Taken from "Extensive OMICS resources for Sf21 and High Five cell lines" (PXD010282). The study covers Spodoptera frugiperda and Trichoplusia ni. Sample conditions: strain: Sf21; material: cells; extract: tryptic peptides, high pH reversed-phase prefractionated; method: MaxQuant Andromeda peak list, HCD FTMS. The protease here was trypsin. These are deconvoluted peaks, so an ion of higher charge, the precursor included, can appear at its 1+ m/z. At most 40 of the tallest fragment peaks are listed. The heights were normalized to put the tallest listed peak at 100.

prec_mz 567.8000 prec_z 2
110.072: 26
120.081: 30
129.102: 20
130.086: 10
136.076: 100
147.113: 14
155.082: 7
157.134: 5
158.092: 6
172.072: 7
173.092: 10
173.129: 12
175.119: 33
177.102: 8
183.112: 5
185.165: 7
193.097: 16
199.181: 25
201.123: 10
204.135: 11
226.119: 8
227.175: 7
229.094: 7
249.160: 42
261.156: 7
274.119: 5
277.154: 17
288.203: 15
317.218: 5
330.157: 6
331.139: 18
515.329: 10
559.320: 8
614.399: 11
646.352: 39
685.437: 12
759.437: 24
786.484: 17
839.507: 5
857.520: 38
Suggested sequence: GNGFISAAELR
P(correct): 99%
Modified residues: none
Chemical formula: C49H79N15O16
Bonds covered: 7 of 10
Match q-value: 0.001
Observed mass: 1133.585 Da
What each peak is: 646.352 y6 | 175.119 y1 | 120.081 Imm-F | 759.437 y7 | 288.203 y2 | 559.320 y5 | 172.072 b2 | 229.094 b3 | 158.092 y1-NH3